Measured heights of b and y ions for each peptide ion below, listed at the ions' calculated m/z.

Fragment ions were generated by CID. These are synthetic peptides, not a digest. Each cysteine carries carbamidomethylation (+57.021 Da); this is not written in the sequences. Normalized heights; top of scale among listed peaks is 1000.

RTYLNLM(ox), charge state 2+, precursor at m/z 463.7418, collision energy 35
[
166.053 = 390 <y1>
258.156 = 70 <b2>
279.137 = 480 <y2>
381.219 = 90 <b6 2+>
393.180 = 210 <y3>
421.219 = 110 <b3>
506.264 = 60 <y4>
534.303 = 340 <b4>
648.346 = 580 <b5>
669.328 = 70 <y5>
761.430 = 1000 <b6>
]

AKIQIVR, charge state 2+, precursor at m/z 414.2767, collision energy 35
[
175.119 = 100 <y1>
200.139 = 280 <b2>
274.187 = 60 <y2>
313.223 = 140 <b3>
314.711 = 50 <y5 2+>
378.758 = 170 <y6 2+>
387.271 = 140 <y3>
441.282 = 20 <b4>
515.330 = 490 <y4>
554.366 = 30 <b5>
628.414 = 1000 <y5>
653.434 = 50 <b6>
]

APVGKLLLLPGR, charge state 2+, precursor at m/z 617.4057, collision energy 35
[
175.119 = 20 <y1>
232.140 = 10 <y2>
268.166 = 90 <b3>
325.187 = 100 <b4>
329.193 = 680 <y3>
442.277 = 780 <y4>
453.282 = 330 <b5>
455.316 = 70 <y8 2+>
483.827 = 240 <y9 2+>
533.361 = 160 <y10 2+>
555.361 = 730 <y5>
566.366 = 390 <b6>
581.887 = 460 <y11 2+>
668.445 = 890 <y6>
679.450 = 430 <b7>
781.529 = 1000 <y7>
792.534 = 600 <b8>
905.618 = 760 <b9>
909.624 = 130 <y8>
966.646 = 430 <y9>
1002.671 = 20 <b10>
1059.693 = 40 <b11>
1065.714 = 150 <y10>
]

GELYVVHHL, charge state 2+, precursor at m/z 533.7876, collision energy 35
[
187.071 = 180 <b2>
269.161 = 130 <y2>
300.155 = 200 <b3>
302.682 = 40 <y5 2+>
384.214 = 130 <y6 2+>
406.220 = 210 <y3>
440.756 = 1000 <y7 2+>
463.219 = 120 <b4>
468.240 = 130 <b8 2+>
505.288 = 530 <y4>
562.287 = 90 <b5>
604.357 = 460 <y5>
661.356 = 80 <b6>
767.420 = 470 <y6>
798.414 = 40 <b7>
880.504 = 110 <y7>
935.473 = 40 <b8>
]

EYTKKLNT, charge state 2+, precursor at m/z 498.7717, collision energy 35
[
352.719 = 125 <y6 2+>
434.250 = 500 <y7 2+>
439.243 = 1000 <b7 2+>
475.287 = 250 <y4>
704.430 = 375 <y6>
]

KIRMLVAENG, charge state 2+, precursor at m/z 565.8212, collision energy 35
[
190.082 = 129 <y2>
242.186 = 65 <b2>
319.125 = 48 <y3>
321.710 = 16 <b5 2+>
371.244 = 65 <b6 2+>
390.162 = 129 <y4>
398.287 = 97 <b3>
406.762 = 81 <b7 2+>
445.232 = 81 <y8 2+>
471.284 = 629 <b8 2+>
489.230 = 81 <y5>
501.774 = 97 <y9 2+>
528.305 = 1000 <b9 2+>
529.328 = 661 <b4>
602.314 = 81 <y6>
642.412 = 210 <b5>
733.355 = 48 <y7>
741.480 = 709 <b6>
812.518 = 323 <b7>
889.456 = 242 <y8>
941.560 = 371 <b8>
1002.540 = 274 <y9>
]

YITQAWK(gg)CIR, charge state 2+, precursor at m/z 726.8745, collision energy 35
[
277.155 = 100 <b2>
288.203 = 40 <y2>
378.202 = 60 <b3>
438.729 = 20 <y5 2+>
448.234 = 370 <y3>
474.248 = 20 <y6 2+>
506.261 = 50 <b4>
538.277 = 40 <y7 2+>
577.298 = 150 <b5>
588.801 = 1000 <y8 2+>
645.343 = 70 <y9 2+>
690.372 = 430 <y4>
763.377 = 80 <b6>
876.451 = 680 <y5>
947.488 = 510 <y6>
1005.515 = 150 <b7>
1075.547 = 150 <y7>
1165.546 = 30 <b8>
1176.594 = 250 <y8>
1278.630 = 140 <b9>
]

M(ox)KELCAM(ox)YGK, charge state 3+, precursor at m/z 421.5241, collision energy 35
[
204.134 = 83 <y2>
257.620 = 42 <y4 2+>
293.139 = 208 <y5 2+>
339.651 = 708 <b5 2+>
367.198 = 333 <y3>
373.154 = 333 <y6 2+>
375.170 = 208 <b6 2+>
405.180 = 83 <b3>
429.696 = 42 <y7 2+>
448.687 = 167 <b7 2+>
494.217 = 42 <y8 2+>
514.233 = 458 <y4>
518.264 = 167 <b4>
530.219 = 42 <b8 2+>
558.265 = 250 <y9 2+>
558.730 = 42 <b9 2+>
585.270 = 1000 <y5>
678.295 = 83 <b5>
745.301 = 83 <y6>
]